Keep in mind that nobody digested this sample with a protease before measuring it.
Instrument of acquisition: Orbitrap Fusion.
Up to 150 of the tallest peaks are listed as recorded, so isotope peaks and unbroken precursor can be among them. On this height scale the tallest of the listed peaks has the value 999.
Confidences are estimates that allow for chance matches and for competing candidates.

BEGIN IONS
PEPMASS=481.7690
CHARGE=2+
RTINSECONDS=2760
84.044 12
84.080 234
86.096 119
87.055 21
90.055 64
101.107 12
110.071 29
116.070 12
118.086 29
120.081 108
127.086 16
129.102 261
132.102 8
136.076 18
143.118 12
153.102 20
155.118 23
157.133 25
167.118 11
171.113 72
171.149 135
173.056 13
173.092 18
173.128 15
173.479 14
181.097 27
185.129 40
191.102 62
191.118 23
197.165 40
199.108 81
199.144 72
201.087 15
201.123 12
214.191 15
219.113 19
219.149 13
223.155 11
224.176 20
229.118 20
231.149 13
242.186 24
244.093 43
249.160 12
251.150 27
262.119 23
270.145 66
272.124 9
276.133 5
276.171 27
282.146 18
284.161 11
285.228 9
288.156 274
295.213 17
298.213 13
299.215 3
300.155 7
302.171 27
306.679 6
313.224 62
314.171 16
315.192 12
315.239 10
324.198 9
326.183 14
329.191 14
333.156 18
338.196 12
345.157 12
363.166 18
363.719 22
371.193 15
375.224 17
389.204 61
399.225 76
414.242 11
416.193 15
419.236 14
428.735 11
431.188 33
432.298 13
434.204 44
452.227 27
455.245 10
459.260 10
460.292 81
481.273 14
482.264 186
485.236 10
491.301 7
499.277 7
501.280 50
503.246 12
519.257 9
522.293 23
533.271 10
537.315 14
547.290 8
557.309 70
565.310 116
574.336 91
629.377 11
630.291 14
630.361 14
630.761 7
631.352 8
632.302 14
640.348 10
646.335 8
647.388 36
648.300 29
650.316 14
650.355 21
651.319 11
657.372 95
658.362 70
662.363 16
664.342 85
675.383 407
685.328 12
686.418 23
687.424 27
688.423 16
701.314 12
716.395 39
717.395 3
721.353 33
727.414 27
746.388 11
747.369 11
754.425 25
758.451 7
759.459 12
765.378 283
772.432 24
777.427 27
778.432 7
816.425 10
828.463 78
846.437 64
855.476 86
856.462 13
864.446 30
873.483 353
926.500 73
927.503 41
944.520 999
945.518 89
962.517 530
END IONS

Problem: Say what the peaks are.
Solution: y1 +A 90.055, y2 +T 191.102, y3 +P 288.156, y4 +T 389.204, y5 +N 503.246, y6 +F 650.316, y7 +A 721.353, b2 +KI 242.186, b3 +A 313.224, b4 +F 460.292, b5 +N 574.336, b6 +T 675.383, b6++ 338.196, b7 +P 772.432, b8 +T 873.483, y2-H2O 173.092, y3-H2O 270.145, y4-H2O 371.193, y5-H2O 485.236, y6-H2O 632.302, y8-H2O 816.425, b2-H2O 224.176, b3-H2O 295.213, b5-NH3 557.309, b6-H2O 657.372, b6-NH3 658.362, b6-H2O++ 329.191, b7-H2O 754.425, b8-H2O 855.476, b8-NH3 856.462, b8-NH3++ 428.735, a1 101.107, a2 214.191, a3 285.228, a4 432.298, a6 647.388, internal TPT-H2O 282.146, internal TPT 300.155, internal AFN 333.156, internal FNT-H2O 345.157, internal FNT 363.166, internal AFNT 434.204, immonium K-NH3 84.080, immonium L/I 86.096, immonium N 87.055, immonium F 120.081, y6 M+1 651.319

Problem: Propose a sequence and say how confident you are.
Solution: KIAFNTPTA
P(correct): 99%
Probably mixed in: HLSNIPPSV (2+, m/z 482.27): y1 118.086, b2 251.150, y3 302.171, y4 399.225, b4 452.227, b5 565.310, b6 662.363